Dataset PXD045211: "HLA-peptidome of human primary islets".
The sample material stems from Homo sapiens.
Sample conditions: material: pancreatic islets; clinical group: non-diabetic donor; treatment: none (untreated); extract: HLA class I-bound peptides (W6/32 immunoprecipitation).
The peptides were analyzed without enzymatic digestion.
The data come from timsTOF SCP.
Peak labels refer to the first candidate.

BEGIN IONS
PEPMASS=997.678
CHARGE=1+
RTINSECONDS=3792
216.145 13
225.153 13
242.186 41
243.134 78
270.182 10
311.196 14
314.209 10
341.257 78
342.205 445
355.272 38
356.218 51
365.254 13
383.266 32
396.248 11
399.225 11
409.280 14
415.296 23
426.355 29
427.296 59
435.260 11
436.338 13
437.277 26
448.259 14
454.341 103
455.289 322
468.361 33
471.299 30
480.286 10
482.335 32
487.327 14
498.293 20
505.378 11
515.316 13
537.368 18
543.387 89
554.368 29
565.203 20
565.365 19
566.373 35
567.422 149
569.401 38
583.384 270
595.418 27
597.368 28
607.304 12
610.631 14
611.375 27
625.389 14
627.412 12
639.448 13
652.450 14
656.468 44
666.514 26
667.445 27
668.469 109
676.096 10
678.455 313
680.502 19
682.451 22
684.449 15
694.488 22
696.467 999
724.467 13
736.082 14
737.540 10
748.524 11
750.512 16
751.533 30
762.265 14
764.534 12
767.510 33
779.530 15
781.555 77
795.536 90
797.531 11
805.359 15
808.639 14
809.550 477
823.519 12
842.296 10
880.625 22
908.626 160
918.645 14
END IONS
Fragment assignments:
696.467 b6
809.550 b7
342.205 b3
455.289 b4
678.455 b6-H2O
583.384 b5
908.626 b8
668.469 a6
454.341 int(VLKL)
543.387 y5
243.134 b2
341.257 int(VLK)
781.555 a7
427.296 a4
656.468 y6
242.186 int(LK)
355.272 int(LKL)
468.361 int(LKLL)
437.277 b4-H2O
415.296 y4
880.625 a8
565.365 b5-H2O
639.448 y6-NH3
314.209 a3
Hits:
  LEVLKLLVA (firm, 99%)
PTMs: none
Calculated monoisotopic mass: 996.6583 Da
Matched intensity: 75%
Cleavages seen: 7 of 8
Protein match: Serine/threonine-protein phosphatase 6 regulatory ankyrin repeat subunit C (ANKRD52, Q8NB46)
Location: 186-194
Species: Homo sapiens
Observed mass: 996.671 Da
Residues the ladder does not order: L1-E2